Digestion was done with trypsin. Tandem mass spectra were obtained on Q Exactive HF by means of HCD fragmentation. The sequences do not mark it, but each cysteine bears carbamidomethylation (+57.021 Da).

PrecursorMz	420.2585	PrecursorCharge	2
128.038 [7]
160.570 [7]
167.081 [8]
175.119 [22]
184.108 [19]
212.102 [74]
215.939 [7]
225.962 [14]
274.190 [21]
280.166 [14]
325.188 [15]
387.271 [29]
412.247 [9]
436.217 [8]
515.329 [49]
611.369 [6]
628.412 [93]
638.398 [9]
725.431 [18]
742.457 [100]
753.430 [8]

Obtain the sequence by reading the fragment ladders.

With a charge of 2+, the precursor at m/z 420.2585 amounts to 838.502 Da as a neutral molecule.

The y ions, taken from the C-terminus, build up from water plus a proton (19.018):
y1 175.119: +156.101 = R
y2 274.190: +99.071 = V
y3 387.271: +113.081 = L/I
y4 515.329: +128.058 = Q
y5 628.412: +113.083 = L/I
y6 742.457: +114.045 = N
Interval from the last y ion to the full peptide (MH+): 97.05 = P

b series (read from the N-terminus; start 1.007, a proton):
b2 212.102: +211.095 = possibly N + P (order not shown)
b3 325.188: +113.086 = L/I

The spectrum is assigned to PNIQIVR, calculated mass 838.502 Da. Telling L from I takes more than these masses.

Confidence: high, 99%
What each peak is:
m/z 175.119: y1
m/z 184.108: a2
m/z 212.102: b2
m/z 274.190: y2
m/z 325.188: b3
m/z 387.271: y3
m/z 436.217: b4-17
m/z 515.329: y4
m/z 628.412: y5
m/z 725.431: y6-17
m/z 742.457: y6